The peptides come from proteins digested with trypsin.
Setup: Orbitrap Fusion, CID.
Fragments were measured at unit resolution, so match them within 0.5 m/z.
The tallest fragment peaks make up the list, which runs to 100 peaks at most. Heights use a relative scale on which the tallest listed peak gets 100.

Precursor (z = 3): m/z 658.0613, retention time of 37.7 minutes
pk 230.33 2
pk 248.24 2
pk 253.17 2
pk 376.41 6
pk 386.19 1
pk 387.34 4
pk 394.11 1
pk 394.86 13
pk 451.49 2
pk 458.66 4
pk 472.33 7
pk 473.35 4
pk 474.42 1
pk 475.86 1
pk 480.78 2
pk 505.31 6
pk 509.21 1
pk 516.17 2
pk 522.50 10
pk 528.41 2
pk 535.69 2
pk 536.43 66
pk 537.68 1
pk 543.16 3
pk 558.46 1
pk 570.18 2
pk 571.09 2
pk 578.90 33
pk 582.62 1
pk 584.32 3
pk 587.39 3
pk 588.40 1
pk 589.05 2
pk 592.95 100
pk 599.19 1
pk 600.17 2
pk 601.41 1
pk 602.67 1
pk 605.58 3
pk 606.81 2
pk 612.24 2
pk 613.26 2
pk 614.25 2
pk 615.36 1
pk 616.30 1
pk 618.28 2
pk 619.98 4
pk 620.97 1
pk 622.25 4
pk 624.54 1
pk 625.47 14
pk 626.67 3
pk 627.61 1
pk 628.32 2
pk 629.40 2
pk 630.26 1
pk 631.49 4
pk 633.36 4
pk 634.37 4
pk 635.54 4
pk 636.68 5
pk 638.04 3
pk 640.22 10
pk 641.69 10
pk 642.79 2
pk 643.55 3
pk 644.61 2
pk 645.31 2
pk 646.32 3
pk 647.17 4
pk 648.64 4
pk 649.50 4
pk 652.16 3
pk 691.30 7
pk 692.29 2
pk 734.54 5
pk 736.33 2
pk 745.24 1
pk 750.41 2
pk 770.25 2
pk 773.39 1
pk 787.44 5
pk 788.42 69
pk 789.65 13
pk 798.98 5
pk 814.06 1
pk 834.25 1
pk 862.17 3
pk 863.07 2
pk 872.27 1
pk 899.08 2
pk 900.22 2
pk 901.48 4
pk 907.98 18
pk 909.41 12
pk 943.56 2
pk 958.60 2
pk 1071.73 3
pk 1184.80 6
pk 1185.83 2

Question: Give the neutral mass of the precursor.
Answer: The neutral mass is 1971.162 Da, from (m/z − 1.00728) × 3.

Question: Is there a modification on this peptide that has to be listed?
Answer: Yes - a TMT 6/10/11-plex tag on the N-terminus, a TMT 6/10/11-plex tag on K1, acetylation on K4 and a TMT 6/10/11-plex tag on K11.

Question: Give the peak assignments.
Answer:
mz,ion
376.41,y1
505.31,y2
634.37,y3
691.30,y4
788.42,y5
394.86,y5(2+)
901.48,y6
587.39,b1
1071.73,b5
536.43,b5(2+)
1184.80,b6
592.95,b6(2+)
641.69,b7(2+)
734.54,b9(2+)
798.98,b10(2+)
588.40,b1 13C
692.29,y4 13C
1185.83,b6 13C

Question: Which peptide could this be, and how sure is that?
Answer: (tmt)-K(tmt)GEK(ac)QIPGEEK(tmt)
Estimated probability: 99%
Alternatives: none found